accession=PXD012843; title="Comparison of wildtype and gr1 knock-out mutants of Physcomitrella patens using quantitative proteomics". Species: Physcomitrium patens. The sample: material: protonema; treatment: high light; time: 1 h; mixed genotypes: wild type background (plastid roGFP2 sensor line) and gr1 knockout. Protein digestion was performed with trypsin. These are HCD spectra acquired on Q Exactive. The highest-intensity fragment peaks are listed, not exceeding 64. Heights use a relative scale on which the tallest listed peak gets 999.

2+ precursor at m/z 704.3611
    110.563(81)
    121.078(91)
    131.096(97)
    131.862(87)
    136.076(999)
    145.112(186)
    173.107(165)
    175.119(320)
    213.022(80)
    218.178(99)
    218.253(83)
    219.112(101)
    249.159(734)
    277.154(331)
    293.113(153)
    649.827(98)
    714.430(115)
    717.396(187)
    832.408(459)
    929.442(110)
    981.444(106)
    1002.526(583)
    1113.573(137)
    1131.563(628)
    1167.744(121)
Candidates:
* IYEGLDSNLLDR (fairly high)
Theoretical neutral mass: 1406.7042 Da | Mass error: +2.5 ppm | Bonds covered: 5 of 11 | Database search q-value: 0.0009 | Source protein: Uncharacterized protein (LOC112292495, A9SQI4) | Stretches of unproven order: I1-Y2, G4-L5, S7-D11
Marked peaks: imm. Y at 136.076 | a2 at 249.159 | y10 at 1131.563 | y9 at 1002.526 | y7 at 832.408 | b2 at 277.154 | y1 at 175.119 | y6 at 717.396 | internal YE at 293.113 | y10-H2O at 1113.573